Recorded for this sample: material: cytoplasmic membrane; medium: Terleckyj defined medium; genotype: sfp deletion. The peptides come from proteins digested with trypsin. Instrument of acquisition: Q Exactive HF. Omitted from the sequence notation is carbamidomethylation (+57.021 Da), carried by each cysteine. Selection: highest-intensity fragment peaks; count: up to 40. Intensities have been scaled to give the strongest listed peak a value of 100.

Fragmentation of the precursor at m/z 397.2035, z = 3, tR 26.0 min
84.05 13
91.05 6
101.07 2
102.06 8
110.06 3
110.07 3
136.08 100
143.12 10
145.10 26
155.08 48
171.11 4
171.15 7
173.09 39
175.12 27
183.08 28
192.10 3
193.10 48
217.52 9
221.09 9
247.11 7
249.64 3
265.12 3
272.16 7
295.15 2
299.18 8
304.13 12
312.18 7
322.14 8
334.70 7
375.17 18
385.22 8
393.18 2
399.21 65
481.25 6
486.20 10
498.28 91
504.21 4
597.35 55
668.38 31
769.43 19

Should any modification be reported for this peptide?
No, nothing to report.

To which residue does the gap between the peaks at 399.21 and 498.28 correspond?
The separation is 99.07, consistent with valine (V) at residue mass 99.07.

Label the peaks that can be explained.
y1+ +R 175.12
y2+ +H 312.18
y3+ +S 399.21
y4+ +V 498.28
y4++ 249.64
y5+ +V 597.35
y5++ 299.18
y6+ +A 668.38
y6++ 334.70
y7+ +T 769.43
y7++ 385.22
y2-NH3+ 295.15
y4-NH3+ 481.25
b2-H2O+ 183.08
b5-H2O+ 504.21
a1+ 102.06
a2+ 173.09
int(AV-CO) 143.12
int(AV) 171.11
int(GY-CO) 193.10
int(GY) 221.09
int(YT-H2O) 247.11
int(YT) 265.12
int(TAV) 272.16
int(GYT-H2O) 304.13
int(GYT) 322.14
int(AGYT) 393.18
imm(E-H2O) 84.05
imm(H) 110.07
imm(Y) 136.08

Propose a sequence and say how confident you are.
EAGYTAVVSHR
Est. probability: 99%

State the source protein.
Enolase (eno, Q8DTS9), residues 360 to 370.

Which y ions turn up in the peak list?
y1, y2, y3, y4, y5, y6 and y7.

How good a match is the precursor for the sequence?
That is an error of -0.1 ppm, since the calculated m/z is 397.2035.

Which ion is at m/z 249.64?
What appears at m/z 249.64 is y4++, namely the last 4 residues (VSHR), charge 2+.